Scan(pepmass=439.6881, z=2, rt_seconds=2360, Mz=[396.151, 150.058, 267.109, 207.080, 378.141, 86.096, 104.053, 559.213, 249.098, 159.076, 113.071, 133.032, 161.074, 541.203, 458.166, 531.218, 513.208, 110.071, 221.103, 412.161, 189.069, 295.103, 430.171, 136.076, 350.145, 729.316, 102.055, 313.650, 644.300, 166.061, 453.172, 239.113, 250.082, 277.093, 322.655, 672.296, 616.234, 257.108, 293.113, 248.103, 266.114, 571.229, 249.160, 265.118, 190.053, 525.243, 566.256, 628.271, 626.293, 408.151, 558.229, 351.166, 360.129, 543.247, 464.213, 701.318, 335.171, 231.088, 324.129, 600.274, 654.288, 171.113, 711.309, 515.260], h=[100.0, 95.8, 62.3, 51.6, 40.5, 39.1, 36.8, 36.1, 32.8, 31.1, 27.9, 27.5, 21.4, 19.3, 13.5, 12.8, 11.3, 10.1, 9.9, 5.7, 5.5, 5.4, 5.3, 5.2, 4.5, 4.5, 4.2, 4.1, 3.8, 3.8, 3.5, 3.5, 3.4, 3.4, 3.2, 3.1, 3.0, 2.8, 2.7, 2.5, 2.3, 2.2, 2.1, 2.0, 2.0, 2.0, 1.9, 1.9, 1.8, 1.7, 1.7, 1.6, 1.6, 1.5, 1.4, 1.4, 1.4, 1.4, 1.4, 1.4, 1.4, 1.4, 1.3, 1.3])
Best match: EHEYIGM
Reliability: almost certain
Other contenders: none found
Formula: C38H55N9O13S
Theoretical neutral mass: 877.3640 Da
Bond coverage: 5 of 6
From protein: Geranylgeranyl diphosphate reductase, chloroplastic (CHLP, Q9CA67)
Species: Arabidopsis thaliana
Measured neutral mass: 877.362 Da
Termini: one end was not made by the enzyme
Peak assignments: {"immonium L/I": 86.10, "a1": 102.06, "immonium M": 104.05, "immonium H": 110.07, "immonium Y": 136.08, "y1": 150.06, "int. IG": 171.11, "y2-18": 189.07, "y2": 207.08, "a2": 239.11, "b2-18": 249.10, "int. EY-28": 265.12, "b2": 267.11, "int. EY": 293.11, "b3-18": 378.14, "b3": 396.15, "int. HEY-18": 412.16, "int. HEY": 430.17, "a4": 531.22, "b4-18": 541.20, "b4": 559.21, "a5": 644.30, "b5-18": 654.29, "b5": 672.30, "b6-18": 711.31, "b6": 729.32}

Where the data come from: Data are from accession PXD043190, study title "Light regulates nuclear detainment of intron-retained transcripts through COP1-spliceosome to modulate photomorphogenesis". Organism of origin: Arabidopsis thaliana. Conditions of this sample: genotype: DCS2 overexpression (YFP tag); treatment: immunoprecipitation bait DCS2 (YFP tag). The enzyme used for digestion was trypsin. How were the spectra acquired? On Orbitrap Fusion, using HCD.